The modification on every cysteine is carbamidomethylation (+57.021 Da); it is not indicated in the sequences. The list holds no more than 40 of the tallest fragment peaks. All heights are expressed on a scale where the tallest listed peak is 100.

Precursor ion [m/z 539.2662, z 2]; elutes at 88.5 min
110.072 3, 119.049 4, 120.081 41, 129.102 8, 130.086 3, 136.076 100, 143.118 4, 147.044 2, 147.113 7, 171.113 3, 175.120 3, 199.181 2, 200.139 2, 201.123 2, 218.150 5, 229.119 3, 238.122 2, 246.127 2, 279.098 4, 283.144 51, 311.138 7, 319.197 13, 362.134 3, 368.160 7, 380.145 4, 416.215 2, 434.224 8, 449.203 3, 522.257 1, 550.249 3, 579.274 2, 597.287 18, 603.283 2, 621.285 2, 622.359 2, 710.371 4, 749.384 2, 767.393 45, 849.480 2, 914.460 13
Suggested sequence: YFGIYDTAK - firm, 99%
Modifications: none
Calculated monoisotopic mass: 1076.5179 Da
Explained intensity: 92%
Cleavages seen: 8 of 8
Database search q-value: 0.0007
Protein match: ADP/ATP translocase 2 (Slc25a5, P51881)
Taxon: Mus musculus
Specificity: one end was not made by the enzyme
Peak annotations:
imm. F: 120.081
y1-18: 129.102
y1-17: 130.086
imm. Y: 136.076
GI-28 internal: 143.118
y1: 147.113
GI internal: 171.113
y2-18: 200.139
y2-17: 201.123
y2: 218.150
YD internal: 279.098
a2: 283.144
b2: 311.138
y3: 319.197
YDT-18 internal: 362.134
b3: 368.160
YDT internal: 380.145
y4-18: 416.215
y4: 434.224
GIYD internal: 449.203
y5-18: 579.274
y5: 597.287
y6: 710.371
y7-18: 749.384
y7: 767.393
y8: 914.460

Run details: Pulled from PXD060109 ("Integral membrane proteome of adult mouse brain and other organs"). Sample source (organism): Mus musculus. Sample conditions: genotype: wild type; material: kidney; extract: integral membrane fraction (carbonate-extracted); time: adult. The peptides come from proteins digested with trypsin.